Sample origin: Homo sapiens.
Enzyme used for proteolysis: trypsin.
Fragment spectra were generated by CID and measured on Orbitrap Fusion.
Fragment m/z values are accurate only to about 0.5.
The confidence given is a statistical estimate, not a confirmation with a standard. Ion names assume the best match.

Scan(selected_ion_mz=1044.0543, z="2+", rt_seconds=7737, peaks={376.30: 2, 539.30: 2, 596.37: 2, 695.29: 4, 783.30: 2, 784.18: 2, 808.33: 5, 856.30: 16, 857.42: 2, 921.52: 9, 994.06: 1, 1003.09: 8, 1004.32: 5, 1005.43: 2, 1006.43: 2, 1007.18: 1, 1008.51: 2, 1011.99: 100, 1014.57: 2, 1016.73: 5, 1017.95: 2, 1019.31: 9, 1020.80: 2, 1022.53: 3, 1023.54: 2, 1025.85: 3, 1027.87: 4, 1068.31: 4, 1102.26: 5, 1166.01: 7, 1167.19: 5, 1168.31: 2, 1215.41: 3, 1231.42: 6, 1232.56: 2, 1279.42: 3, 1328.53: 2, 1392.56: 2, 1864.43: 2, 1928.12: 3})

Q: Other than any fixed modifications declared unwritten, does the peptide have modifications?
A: Yes (a TMT 6/10/11-plex tag on the N-terminus, oxidation on M7 and a TMT 6/10/11-plex tag on K13).

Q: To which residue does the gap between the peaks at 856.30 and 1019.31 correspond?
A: Observed difference: 163.01. Matching residue: tyrosine (Y). Residue mass: 163.06.

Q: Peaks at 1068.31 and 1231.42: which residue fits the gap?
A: They sit 163.11 apart, and that matches tyrosine (Y) (residue mass 163.06).

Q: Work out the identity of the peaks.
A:
y3+	596.37
y5+	856.30
y6+	1019.31
y8+	1279.42
b4+	695.29
b5+	808.33
b6+	921.52
b7+	1068.31
b8+	1231.42
b9+	1328.53
y5+ iso1	857.42
b8+ iso1	1232.56

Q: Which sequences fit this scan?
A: [TMT6plex]-SYSQLLM[Oxidation]YPYGYK[TMT6plex] [near certain]

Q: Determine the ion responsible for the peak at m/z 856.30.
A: At m/z 856.30 the ion is y5+, which denotes the last 5 residues (PYGYK), charge 1+.

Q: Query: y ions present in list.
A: y3, y5, y6 and y8.